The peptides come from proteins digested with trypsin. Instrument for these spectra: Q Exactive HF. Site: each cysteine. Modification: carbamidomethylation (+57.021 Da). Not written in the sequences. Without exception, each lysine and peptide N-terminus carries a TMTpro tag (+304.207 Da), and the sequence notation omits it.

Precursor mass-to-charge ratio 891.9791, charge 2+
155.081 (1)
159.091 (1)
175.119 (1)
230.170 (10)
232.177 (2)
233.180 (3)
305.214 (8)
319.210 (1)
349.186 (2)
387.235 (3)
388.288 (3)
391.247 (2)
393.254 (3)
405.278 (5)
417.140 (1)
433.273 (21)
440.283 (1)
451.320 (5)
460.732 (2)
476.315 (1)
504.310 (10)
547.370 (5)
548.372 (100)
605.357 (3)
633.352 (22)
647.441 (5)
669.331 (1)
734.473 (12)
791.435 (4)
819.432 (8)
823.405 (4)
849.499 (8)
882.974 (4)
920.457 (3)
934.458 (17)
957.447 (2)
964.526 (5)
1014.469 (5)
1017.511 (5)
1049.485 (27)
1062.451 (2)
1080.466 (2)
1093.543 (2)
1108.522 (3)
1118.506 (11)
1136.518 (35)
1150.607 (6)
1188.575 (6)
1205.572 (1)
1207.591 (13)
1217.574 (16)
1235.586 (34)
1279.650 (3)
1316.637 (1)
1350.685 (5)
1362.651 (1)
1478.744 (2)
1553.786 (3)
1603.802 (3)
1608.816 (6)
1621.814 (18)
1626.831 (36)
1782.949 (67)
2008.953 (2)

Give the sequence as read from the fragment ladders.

The neutral mass of the precursor (m/z 891.9791, 2+) is 1781.944 Da.

With water plus a proton (19.018) as the starting point, the y ladder from the C-terminus reads:
y1 451.320: +432.302 = K(+304.21)
y2 548.372: +97.052 = P
y3 647.441: +99.069 = V
y4 734.473: +87.032 = S
y5 849.499: +115.026 = D
y6 964.526: +115.027 = D
y7 1150.607: +186.081 = W
y8 1279.650: +129.043 = E
y9 1350.685: +71.035 = A
Remainder from the last y ion to MH+: 432.27 = Q with the terminal +304.21

The b ions, taken from the N-terminus, build up from a proton (1.007):
b1 433.273: +432.266 = Q with the terminal +304.21
b2 504.310: +71.037 = A
b3 633.352: +129.042 = E
b4 819.432: +186.080 = W
b5 934.458: +115.026 = D
b6 1049.485: +115.027 = D
b7 1136.518: +87.033 = S
b8 1235.586: +99.068 = V
Subtract the last b ion from the whole peptide (MH+, less water): 529.35 = a gap consistent with K(+304.21) + P

Result: QAEWDDSVPK, 1781.945 Da (calculated).

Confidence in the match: 0.99
Assignments: 451.32 [y1 +K]; 548.37 [y2 +P]; 647.44 [y3 +V]; 734.47 [y4 +S]; 849.50 [y5 +D]; 964.53 [y6 +D]; 1150.61 [y7 +W]; 1279.65 [y8 +E]; 1350.69 [y9 +A]; 433.27 [b1 +Q]; 504.31 [b2 +A]; 633.35 [b3 +E]; 819.43 [b4 +W]; 934.46 [b5 +D]; 1049.49 [b6 +D]; 1136.52 [b7 +S]; 1235.59 [b8 +V]; 1118.51 [b7-18]; 1217.57 [b8-18]; 405.28 [a1]; 476.32 [a2]; 605.36 [a3]; 791.44 [a4]; 1108.52 [a7]; 1207.59 [a8]; 882.97 [prec-18^2]; 1782.95 [prec]; 417.14 [internal WDD]; 159.09 [imm W]; 305.21 [cleaved tag]